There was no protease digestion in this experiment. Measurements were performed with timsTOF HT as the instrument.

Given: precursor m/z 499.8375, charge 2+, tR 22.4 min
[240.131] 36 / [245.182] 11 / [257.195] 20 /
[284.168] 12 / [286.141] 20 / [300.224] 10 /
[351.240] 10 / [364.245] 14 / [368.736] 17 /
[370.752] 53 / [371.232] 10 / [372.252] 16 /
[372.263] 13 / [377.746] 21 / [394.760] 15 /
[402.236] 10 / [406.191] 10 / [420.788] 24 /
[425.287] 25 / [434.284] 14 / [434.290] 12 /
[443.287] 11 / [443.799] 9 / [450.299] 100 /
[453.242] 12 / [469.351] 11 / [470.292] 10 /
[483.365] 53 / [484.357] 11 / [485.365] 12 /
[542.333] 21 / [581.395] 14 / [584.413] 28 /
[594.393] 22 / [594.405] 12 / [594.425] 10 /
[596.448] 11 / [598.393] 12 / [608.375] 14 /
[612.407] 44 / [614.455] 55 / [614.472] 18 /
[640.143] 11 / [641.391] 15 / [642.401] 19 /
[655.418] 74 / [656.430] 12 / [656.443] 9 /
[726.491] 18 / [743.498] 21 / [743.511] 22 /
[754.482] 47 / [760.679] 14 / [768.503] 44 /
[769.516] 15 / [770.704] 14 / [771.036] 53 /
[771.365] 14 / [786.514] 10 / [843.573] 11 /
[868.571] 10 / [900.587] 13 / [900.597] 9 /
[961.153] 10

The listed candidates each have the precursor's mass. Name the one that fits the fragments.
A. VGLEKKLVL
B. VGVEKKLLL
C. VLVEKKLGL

It's B: VGVEKKLLL. Matches (b and y ions) = 4 for A, 9 for B and 3 for C.

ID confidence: 0.99
Annotation:
450.299 y8++
614.455 y5
483.365 int. KKLL
754.482 b7
425.287 b8-H2O++
377.746 b7++
743.498 y6
368.736 b7-H2O++
372.252 y6++
641.391 b6
434.284 b8++
245.182 y2